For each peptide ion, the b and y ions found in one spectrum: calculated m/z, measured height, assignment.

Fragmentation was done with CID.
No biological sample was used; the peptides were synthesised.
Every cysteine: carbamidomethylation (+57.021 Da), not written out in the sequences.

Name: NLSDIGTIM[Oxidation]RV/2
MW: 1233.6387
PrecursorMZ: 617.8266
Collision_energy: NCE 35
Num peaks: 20
228.1343 23 b2
274.1874 8 y2
315.1663 5 b3
403.2336 1 y7 2+
421.2228 23 y3
430.1932 20 b4
504.2632 8 y9 2+
534.3068 17 y4
543.2773 35 b5
559.2872 31 b10 2+
560.8052 6 y10 2+
600.2988 37 b6
635.3545 17 y5
692.3760 100 y6
701.3464 8 b7
805.4600 22 y7
814.4305 8 b8
920.4870 23 y8
961.4659 6 b9
1007.5190 76 y9

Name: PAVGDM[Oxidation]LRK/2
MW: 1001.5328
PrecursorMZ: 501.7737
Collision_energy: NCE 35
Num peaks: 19
147.1128 3 y1
169.0972 38 b2
268.1656 18 b3
303.2139 5 y2
325.1870 5 b4
368.1945 3 y6 2+
416.2980 7 y3
417.7287 100 y7 2+
428.7209 20 b8 2+
440.2140 42 b5
453.2473 40 y8 2+
563.3334 47 y4
587.2494 2 b6
678.3604 13 y5
700.3334 3 b7
735.3818 79 y6
834.4502 61 y7
856.4346 11 b8
905.4873 13 y8

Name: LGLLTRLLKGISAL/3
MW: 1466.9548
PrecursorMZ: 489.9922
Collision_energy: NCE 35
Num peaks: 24
171.1128 6 b2
203.1390 3 y2
284.1969 10 b3
290.1711 2 y3
327.7185 4 b6 2+
384.2605 6 b7 2+
397.2809 6 b4
440.8026 15 b8 2+
460.2766 2 y5
504.8500 1 b9 2+
533.3608 2 b10 2+
536.3478 31 y10 2+
588.3715 7 y6
589.9028 9 b11 2+
592.8899 48 y11 2+
633.4188 11 b12 2+
649.4319 55 y12 2+
654.4297 12 b6
668.9374 100 b13 2+
677.9427 75 y13 2+
701.4556 4 y7
767.5138 4 b7
814.5397 2 y8
880.5978 26 b8

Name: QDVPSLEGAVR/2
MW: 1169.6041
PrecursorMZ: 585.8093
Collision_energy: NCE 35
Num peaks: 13
244.0928 14 b2
343.1612 45 b3
402.2459 20 y4
414.7323 80 y8 2+
464.2665 5 y9 2+
521.7800 5 y10 2+
531.2885 16 y5
640.3301 2 b6
644.3726 5 y6
731.4046 7 y7
828.4574 100 y8
927.5258 9 y9
1042.5527 2 y10